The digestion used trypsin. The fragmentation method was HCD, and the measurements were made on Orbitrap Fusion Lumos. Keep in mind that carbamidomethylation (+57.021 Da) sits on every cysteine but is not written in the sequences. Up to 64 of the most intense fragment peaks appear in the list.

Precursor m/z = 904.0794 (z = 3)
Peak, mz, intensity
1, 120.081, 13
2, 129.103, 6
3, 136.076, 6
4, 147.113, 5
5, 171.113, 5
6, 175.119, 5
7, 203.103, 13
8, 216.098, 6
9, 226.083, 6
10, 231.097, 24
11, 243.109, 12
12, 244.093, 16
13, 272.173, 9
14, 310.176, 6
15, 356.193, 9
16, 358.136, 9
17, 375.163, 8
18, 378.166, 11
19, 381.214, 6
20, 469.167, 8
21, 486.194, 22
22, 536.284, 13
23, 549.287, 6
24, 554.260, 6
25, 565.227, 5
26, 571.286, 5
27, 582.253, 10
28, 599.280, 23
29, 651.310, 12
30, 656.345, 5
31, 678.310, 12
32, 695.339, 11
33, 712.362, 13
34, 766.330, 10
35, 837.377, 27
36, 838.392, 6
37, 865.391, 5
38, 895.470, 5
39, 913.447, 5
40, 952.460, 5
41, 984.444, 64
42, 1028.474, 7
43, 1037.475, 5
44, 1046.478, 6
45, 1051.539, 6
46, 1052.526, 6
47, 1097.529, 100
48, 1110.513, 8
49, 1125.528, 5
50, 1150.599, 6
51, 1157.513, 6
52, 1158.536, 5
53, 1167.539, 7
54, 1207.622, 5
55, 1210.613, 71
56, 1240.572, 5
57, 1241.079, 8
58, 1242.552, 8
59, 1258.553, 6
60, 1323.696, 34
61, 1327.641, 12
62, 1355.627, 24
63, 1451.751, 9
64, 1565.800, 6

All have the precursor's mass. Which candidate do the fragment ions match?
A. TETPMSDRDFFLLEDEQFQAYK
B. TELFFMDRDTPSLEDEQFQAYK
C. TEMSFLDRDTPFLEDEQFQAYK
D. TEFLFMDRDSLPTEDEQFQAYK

D, namely TEFLFMDRDSLPTEDEQFQAYK. Matching b and y ions: 9 for A, 10 for B, 9 for C and 15 for D.

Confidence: strong
Fragment annotation:
231.10  b2
1355.63  b11
203.10  a2
120.08  immonium F
1327.64  a11
678.31  b11++
378.17  b3
1242.55  b10
1241.08  y20++ isotope
1110.51  y18++
1028.47  y8
129.10  y1-H2O
136.08  immonium Y
1258.55  y10
310.18  y2
1157.51  y9
381.21  y3
147.11  y1
1158.54  y19-NH3++
656.35  y5
913.45  y7
1240.57  y20++
Likely interfering peptide: NENQLIIFADDTYPR, charge 2, m/z 904.95; its peaks: y1 175.12, b2 244.09, y2 272.17, b3 358.14, b4 486.19, y4 536.28, b5 599.28, y5 651.31, b6 712.36, y7 837.38, y8 984.44, y9 1097.53, y10 1210.61, y11 1323.70, y12 1451.75, y13 1565.80